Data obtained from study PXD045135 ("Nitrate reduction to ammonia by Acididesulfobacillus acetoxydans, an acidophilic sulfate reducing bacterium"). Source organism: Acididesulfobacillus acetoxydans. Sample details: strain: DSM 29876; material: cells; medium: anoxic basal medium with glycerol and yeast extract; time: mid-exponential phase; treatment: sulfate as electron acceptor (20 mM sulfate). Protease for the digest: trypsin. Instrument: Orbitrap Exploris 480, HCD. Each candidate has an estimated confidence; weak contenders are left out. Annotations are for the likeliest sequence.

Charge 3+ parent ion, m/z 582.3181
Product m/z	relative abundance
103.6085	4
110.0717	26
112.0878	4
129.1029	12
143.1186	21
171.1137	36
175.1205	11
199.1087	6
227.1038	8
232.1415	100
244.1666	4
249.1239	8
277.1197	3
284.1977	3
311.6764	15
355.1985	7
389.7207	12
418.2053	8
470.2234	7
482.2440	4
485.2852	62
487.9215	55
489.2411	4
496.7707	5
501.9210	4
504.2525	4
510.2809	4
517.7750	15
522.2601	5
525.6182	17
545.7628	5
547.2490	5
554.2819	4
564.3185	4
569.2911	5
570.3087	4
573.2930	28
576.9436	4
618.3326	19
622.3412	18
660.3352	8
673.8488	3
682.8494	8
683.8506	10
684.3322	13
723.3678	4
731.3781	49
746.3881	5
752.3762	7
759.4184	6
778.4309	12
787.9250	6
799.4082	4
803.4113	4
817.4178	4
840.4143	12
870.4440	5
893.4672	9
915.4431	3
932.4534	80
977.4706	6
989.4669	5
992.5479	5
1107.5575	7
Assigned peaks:
m/z 175.1205: y1 +R
m/z 485.2852: y4 +PVN
m/z 622.3412: y5 +H
m/z 311.6764: y5²⁺
m/z 778.4309: y7 +GV
m/z 389.7207: y7²⁺
m/z 893.4672: y8 +D
m/z 496.7707: y9²⁺ +V
m/z 1107.5575: y10 +D
m/z 554.2819: y10²⁺
m/z 618.3326: y11²⁺ +K
m/z 682.8494: y12²⁺ +E
m/z 731.3781: y13²⁺ +P
m/z 487.9215: y13³⁺
m/z 787.9250: y14²⁺ +L
m/z 525.6182: y14³⁺
m/z 171.1137: b2 +AV
m/z 284.1977: b3 +L
m/z 545.7628: y10-NH3²⁺
m/z 673.8488: y12-H2O²⁺
m/z 504.2525: b10-NH3²⁺
m/z 143.1186: a2
m/z 355.1985: int. PEK
m/z 470.2234: int. PEKD
m/z 569.2911: int. PEKDV
m/z 110.0717: immonium H
m/z 112.0878: immonium R-NH3
Possible identities:
1. AVLPEKDVDGVHPVNR | 0.99
Mods: none
Error: +3.3 ppm
Share of listed intensity explained: 51%
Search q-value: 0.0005
Protein: Bifunctional protein FolD (folD, A0A8S0WGR9)
Protein positions: 111-126
Order not shown by the fragments: A1-V2, G10-V11, P13-N15